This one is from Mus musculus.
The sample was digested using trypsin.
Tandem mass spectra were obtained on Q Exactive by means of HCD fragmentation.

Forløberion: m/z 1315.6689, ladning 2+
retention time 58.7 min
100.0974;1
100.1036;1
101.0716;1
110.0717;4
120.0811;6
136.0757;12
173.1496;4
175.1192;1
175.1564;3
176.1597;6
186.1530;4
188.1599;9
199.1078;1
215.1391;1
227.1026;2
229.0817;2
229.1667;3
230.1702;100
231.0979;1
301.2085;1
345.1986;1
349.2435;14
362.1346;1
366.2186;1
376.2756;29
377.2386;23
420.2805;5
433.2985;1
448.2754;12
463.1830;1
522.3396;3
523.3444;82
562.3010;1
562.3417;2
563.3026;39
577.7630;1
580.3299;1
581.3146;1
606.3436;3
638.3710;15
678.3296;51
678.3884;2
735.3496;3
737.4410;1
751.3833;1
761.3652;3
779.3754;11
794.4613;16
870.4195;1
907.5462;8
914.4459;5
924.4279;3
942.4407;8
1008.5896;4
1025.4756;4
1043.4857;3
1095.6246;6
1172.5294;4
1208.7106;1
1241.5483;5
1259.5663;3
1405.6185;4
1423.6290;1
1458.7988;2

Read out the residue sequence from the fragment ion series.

The precursor's neutral mass is 2629.323 Da, given m/z 1315.6689 and charge 2+.

y ions read from the C-terminal end; the starting point is water plus a proton (19.018):
y1 376.2756: +357.2578 = K(+229.16)
y2 523.3444: +147.0688 = F
y3 638.3710: +115.0266 = D
y4 737.4410: +99.0700 = V
y5 794.4613: +57.0203 = G
y6 907.5462: +113.0849 = L/I
y7 1008.5896: +101.0434 = T
y8 1095.6246: +87.0350 = S
y9 1208.7106: +113.0860 = L/I
y11 1458.7988: +250.0882 = a gap, perhaps S + Y
The gap from the last y ion to the whole peptide (MH+) is 1171.53, which corresponds to a gap that this step does not resolve

b ions: N-terminus first, starting mass one proton (1.007):
b1 377.2386: +376.2313 = F with the terminal +229.16
b2 448.2754: +71.0368 = A
b3 563.3026: +115.0272 = D
b4 678.3296: +115.0270 = D
b5 779.3754: +101.0458 = T
b6 942.4407: +163.0653 = Y
b7 1043.4857: +101.0450 = T
b8 1172.5294: +129.0437 = E
b9 1259.5663: +87.0369 = S

The complement of y 1208.7106 lies 163.06 from b 1259.5663: Y

The assignment is (+229.16)-FADDTYTESYISTIGVDFK(+229.16), and calculation gives its mass as 2629.321 Da. Telling L from I takes more than these masses.

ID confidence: 99%
Assigned peaks: 120.08 -> immonium F, 136.08 -> immonium Y, 215.14 -> int(TI), 230.17 -> tag ion, 231.10 -> int(TE), 349.24 -> a1+, 376.28 -> y1+, 377.24 -> b1+, 420.28 -> a2+, 448.28 -> b2+, 523.34 -> y2+, 563.30 -> b3+, 638.37 -> y3+, 678.33 -> b4+, 737.44 -> y4+, 751.38 -> a5+, 761.37 -> b5-H2O+, 779.38 -> b5+, 794.46 -> y5+, 907.55 -> y6+, 914.45 -> a6+, 924.43 -> b6-H2O+, 942.44 -> b6+, 1008.59 -> y7+, 1025.48 -> b7-H2O+, 1043.49 -> b7+, 1095.62 -> y8+, 1172.53 -> b8+, 1208.71 -> y9+, 1241.55 -> b9-H2O+, 1259.57 -> b9+, 1458.80 -> y11+